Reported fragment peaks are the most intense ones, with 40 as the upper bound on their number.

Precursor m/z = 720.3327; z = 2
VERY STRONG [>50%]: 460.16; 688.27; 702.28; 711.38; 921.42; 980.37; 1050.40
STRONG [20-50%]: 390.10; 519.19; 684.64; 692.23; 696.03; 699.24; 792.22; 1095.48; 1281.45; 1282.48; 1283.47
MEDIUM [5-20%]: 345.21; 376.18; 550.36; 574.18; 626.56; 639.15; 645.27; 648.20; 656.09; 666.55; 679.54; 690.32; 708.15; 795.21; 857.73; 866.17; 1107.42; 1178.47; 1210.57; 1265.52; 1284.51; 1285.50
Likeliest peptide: [TMT6plex]-DDNAFEEGASR [0.99]
Molecular formula: C56[13C]4H91N16[15N]O24 | Backbone bonds with an ion: 10 of 10 | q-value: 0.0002 | Residues the ladder does not order: none
Peak identities:
980.37  y9
711.38  parent-18(2+)
921.42  b6
460.16  b2
1050.40  b7
519.19  y5
1095.48  y10
390.10  y4
792.22  b5
645.27  b4
1178.47  b9
345.21  b1
1265.52  b10
574.18  b3
795.21  y7
1107.42  b8
648.20  y6

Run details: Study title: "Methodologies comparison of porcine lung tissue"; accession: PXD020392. The sample was sourced from Sus scrofa domesticus. The study compares lung proteomes of control pigs and pigs that breathed hydrogen sulfide, using this as a test case for MS2, SPS-MS3 and real-time-search MS3 acquisition of TMT-labelled peptides. All conditions are pooled in one TMT 11-plex, so each run holds a mix of control and H2S samples and differs only in acquisition method. The enzyme used for digestion was trypsin. The fragmentation method was CID, and the measurements were made on Orbitrap Fusion Lumos. MS2 resolution: low (0.5 m/z tolerance).